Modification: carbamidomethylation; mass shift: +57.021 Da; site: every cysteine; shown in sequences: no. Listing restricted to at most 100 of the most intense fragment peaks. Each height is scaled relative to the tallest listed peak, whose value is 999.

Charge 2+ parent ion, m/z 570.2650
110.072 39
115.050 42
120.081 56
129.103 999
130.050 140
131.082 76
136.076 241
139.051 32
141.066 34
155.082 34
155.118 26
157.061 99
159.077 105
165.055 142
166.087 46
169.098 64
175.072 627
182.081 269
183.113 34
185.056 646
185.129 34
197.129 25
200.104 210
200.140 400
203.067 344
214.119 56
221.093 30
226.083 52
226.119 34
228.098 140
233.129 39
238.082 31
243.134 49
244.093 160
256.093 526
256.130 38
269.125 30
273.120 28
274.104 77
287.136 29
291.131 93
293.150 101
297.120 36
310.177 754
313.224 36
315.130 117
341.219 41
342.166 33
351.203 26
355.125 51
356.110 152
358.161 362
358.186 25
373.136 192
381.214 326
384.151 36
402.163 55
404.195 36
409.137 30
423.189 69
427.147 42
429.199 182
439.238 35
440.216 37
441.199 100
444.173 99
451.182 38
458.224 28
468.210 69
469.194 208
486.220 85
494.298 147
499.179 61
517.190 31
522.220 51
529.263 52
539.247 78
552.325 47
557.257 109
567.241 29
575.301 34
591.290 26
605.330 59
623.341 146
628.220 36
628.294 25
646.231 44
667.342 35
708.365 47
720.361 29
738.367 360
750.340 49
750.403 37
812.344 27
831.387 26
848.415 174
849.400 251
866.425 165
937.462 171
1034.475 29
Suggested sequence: DSAQDELAKY
P(correct): 0.99
Elemental formula: C48H74N12O20
Intensity explained: 67%
Bond coverage: 8 of 9
Protein: Lamin-1 (lmn-1, Q21443)
Assignments: y1+ 182.081 | y2+ 310.177 | y3+ 381.214 | y4+ 494.298 | y5+ 623.341 | y6+ 738.367 | y7+ 866.425 | y8+ 937.462 | b2+ 203.067 | b3+ 274.104 | b4+ 402.163 | b5+ 517.190 | b6+ 646.231 | y2-NH3+ 293.150 | y5-H2O+ 605.330 | y6-H2O+ 720.361 | y7-H2O+ 848.415 | y7-NH3+ 849.400 | b2-H2O+ 185.056 | b3-H2O+ 256.093 | b4-H2O+ 384.151 | b5-H2O+ 499.179 | b6-H2O+ 628.220 | b8-H2O+ 812.344 | a2+ 175.072 | internal SA-CO 131.082 | internal SA-H2O 141.066 | internal SA 159.077 | internal LA 185.129 | internal AQ 200.104 | internal AK 200.140 | internal EL 243.134 | internal QD 244.093 | internal SAQ-H2O 269.125 | internal SAQ 287.136 | internal LAK 313.224 | internal AQD 315.130 | internal QDE-H2O 355.125 | internal DEL 358.161 | internal QDE 373.136 | internal DELA 429.199 | internal AQDE 444.173 | internal QDEL 486.220 | Y immonium 136.076

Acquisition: The sample comes from Caenorhabditis elegans. Experimental condition: strain: syp-4::ha(ie29); gfp::cosa-1(meIs8); genotype: HA-tagged SYP-4, GFP-tagged COSA-1; material: meiotic nuclei from germline; time: young adult (48 hours after L1); medium: peptone-enriched nematode growth medium with E. coli OP50; treatment: bait: anti-HA antibody (SYP-4::HA); extract: anti-HA immunoprecipitation, in-gel digestion. The digesting enzyme was chymotrypsin.